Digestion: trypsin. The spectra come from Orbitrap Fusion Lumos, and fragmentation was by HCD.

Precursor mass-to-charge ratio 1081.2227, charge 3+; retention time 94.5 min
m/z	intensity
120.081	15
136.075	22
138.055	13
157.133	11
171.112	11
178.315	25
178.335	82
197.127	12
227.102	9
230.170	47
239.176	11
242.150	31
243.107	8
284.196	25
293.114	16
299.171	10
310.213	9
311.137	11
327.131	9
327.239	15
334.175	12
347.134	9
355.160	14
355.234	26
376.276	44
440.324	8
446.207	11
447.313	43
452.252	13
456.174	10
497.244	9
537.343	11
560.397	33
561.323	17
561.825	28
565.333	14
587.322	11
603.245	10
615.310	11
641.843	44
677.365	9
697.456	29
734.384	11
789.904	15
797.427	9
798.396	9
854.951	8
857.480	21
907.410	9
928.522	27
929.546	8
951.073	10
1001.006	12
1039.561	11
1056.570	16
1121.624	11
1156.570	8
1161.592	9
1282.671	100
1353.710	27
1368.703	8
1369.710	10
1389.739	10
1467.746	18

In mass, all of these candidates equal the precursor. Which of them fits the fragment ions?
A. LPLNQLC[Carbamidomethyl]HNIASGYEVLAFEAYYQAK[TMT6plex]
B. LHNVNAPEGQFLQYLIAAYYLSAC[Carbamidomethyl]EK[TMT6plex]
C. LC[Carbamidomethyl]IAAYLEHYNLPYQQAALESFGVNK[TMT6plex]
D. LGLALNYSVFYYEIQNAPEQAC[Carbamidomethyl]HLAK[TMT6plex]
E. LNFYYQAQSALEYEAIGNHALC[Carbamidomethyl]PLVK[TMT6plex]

Option D.

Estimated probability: 0.99
Peak labels: y1 (376.276) | y2 (447.313) | y3 (560.397) | y4 (697.456) | y5 (857.480) | y6 (928.522) | y7 (1056.570) | y9 (1282.671) | y9^2 (641.843) | y10 (1353.710) | y10^2 (677.365) | y11 (1467.746) | y11^2 (734.384) | y13^2 (854.951) | y15^2 (1001.006) | b2 (171.112) | b3 (284.196) | b4 (355.234) | y7-17 (1039.561) | y12-17^2 (789.904) | b6-17 (565.333) | a4 (327.239) | int PE (227.102) | int IQ (242.150) | int QN (243.107) | int YE (293.114) | int ALN (299.171) | int FY (311.137) | int YY (327.131) | int SVF (334.175) | int PEQ (355.160) | int YYE (456.174) | int FYYE (603.245) | imm. F (120.081) | imm. Y (136.075) | intact tag (230.170)